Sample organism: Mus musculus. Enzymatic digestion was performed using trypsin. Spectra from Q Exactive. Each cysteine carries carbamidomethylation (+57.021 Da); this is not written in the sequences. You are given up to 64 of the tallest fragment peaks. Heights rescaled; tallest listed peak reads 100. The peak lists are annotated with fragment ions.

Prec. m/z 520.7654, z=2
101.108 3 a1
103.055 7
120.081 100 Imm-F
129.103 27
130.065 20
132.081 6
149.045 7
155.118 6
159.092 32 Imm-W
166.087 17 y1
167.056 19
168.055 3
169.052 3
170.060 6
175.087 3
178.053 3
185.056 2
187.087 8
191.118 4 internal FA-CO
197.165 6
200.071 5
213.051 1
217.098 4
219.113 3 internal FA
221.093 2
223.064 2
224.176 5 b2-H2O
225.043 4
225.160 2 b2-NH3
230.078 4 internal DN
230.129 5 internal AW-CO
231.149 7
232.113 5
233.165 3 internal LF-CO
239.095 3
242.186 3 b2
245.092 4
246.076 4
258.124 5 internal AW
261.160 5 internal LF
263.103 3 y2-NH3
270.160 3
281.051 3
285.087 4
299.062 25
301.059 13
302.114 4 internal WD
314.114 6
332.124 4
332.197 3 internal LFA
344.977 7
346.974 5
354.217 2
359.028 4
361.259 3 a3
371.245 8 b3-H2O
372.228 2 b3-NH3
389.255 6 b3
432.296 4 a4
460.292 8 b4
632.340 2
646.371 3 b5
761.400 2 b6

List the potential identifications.
KLFAWDNF
Confidence: 99%

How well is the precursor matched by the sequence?
Calculated m/z 520.7636 implies an error of +3.4 ppm.